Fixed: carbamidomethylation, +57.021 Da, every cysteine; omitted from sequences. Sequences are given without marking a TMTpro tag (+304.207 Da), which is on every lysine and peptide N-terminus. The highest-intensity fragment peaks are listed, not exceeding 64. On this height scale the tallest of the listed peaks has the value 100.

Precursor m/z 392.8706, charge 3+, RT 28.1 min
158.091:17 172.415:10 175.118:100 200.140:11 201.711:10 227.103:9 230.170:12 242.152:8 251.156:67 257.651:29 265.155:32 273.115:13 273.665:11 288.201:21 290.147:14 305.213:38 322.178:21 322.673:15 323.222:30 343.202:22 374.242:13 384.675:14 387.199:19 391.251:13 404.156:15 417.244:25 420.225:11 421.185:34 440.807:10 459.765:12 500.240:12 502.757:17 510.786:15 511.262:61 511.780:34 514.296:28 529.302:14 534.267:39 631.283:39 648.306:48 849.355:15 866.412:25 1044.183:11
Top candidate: SHNLMDR
ID confidence: very strong
Monoisotopic mass: 1175.6042 Da
Fragment assignments: y1 = 175.118 | y5 = 648.306 | y4 = 534.267 | y5-NH3 = 631.283 | intact tag = 305.213 | y3 = 421.185 | b2^2 = 265.155 | b3^2 = 322.178 | precursor-NH3^3 = 387.199 | y1-NH3 = 158.091 | y3-NH3 = 404.156 | y6-NH3^2 = 384.675 | y2 = 290.147 | b2 = 529.302 | y2-NH3 = 273.115

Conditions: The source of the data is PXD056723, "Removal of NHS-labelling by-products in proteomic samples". Species in the dataset: Homo sapiens and Bos taurus. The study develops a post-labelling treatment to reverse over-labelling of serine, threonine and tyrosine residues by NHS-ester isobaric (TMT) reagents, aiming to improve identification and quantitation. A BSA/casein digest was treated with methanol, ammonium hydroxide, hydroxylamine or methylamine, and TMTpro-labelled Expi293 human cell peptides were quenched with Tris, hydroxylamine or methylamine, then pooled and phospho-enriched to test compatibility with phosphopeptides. The sample: strain: Expi293; material: cell line tryptic peptides; treatment: Tris quench. The digestion used trypsin. Fragmentation by HCD; spectra measured on Orbitrap Ascend.